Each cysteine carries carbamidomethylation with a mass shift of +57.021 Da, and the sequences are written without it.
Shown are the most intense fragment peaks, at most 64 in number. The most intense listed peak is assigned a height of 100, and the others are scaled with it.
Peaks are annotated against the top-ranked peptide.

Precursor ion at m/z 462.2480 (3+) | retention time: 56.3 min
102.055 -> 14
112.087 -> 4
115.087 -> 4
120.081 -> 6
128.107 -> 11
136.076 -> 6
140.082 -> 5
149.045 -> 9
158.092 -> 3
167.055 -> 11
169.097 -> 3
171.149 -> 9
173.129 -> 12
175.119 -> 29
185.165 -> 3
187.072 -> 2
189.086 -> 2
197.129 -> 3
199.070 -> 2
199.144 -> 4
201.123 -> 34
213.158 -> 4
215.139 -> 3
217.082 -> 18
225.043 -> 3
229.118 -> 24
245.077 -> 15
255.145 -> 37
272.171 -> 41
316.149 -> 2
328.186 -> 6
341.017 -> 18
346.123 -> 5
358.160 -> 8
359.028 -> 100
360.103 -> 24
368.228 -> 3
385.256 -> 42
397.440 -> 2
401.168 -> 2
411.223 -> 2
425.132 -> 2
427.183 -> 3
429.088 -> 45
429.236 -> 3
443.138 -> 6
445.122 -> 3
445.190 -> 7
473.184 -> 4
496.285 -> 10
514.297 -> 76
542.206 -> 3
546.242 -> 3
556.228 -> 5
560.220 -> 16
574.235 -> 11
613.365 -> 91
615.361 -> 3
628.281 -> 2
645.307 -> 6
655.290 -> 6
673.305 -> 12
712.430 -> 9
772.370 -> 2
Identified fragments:
175.119: y1 +R
272.171: y2 +P
385.256: y3 +I
514.297: y4 +E
613.365: y5 +V
712.430: y6 +V
201.123: b2 +VT
316.149: b3 +D
445.190: b4 +E
560.220: b5 +D
673.305: b6 +L
772.370: b7 +V
158.092: y1-NH3
255.145: y2-NH3
368.228: y3-NH3
496.285: y4-H2O
427.183: b4-H2O
542.206: b5-H2O
655.290: b6-H2O
173.129: a2
645.307: a6
171.149: internal VV-CO
185.165: internal LV-CO
189.086: internal TD-CO
199.070: internal TD-H2O
199.144: internal VV
213.158: internal LV
217.082: internal TD
229.118: internal DL
245.077: internal DE
328.186: internal DLV
346.123: internal TDE
358.160: internal EDL
360.103: internal DED
473.184: internal DEDL
102.055: immonium E
112.087: immonium R-NH3
Likeliest peptide: VTDEDLVVEIPR
Confidence in the match: near certain, 99%
Other contenders: -
Modified residues: none
Molecular formula: C60H101N15O22
Error: -1.7 ppm
Intensity explained: 68%
Bond coverage: 10 of 11
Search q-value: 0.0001
From protein: 2Fe-2S ferredoxin (fdx, P0A9R5)
Residues: 91-102
Neutral mass: 1383.722 Da
Stretches of unproven order: V1-T2

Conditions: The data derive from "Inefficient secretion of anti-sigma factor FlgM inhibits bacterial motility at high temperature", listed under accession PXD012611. The origin of the sample is Escherichia coli. Protease: trypsin. MS instrument: Q Exactive.